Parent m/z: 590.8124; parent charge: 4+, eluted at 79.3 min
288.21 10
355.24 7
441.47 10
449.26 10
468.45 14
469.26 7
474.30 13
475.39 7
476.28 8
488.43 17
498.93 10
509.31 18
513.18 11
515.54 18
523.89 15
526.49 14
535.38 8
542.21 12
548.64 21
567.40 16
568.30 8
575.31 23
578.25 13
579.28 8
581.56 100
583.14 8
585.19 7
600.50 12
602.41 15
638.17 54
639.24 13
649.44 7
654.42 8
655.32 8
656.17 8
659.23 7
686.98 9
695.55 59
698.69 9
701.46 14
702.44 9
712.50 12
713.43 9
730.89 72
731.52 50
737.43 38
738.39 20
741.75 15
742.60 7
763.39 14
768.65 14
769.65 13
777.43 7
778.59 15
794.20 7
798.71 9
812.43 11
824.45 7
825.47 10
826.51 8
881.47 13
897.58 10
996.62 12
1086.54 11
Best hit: GIPQIEVSFDIDAN(deam)GIVHVHAK (moderate, 75%)
Neutral mass: 2359.220 Da
Ions assigned: 355.24 y3, 488.43 y9++, 509.31 b5, 513.18 y14+++, 523.89 y10++, 542.21 y15+++, 575.31 y16+++, 581.56 y11++, 600.50 b11++, 638.17 y12++ or b6, 695.55 y13++, 698.69 y19+++, 730.89 y20+++, 737.43 b7, 738.39 b7 iso1, 768.65 y21+++ or y14++, 812.43 y15++, 824.45 b8, 1086.54 b10

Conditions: Sample organism: Cutibacterium granulosum DSM 20700. Proteolytic enzyme: trypsin. Instrument: Orbitrap Fusion Lumos; fragmentation: CID. Low-resolution MS/MS; allow 0.5 m/z on fragment masses.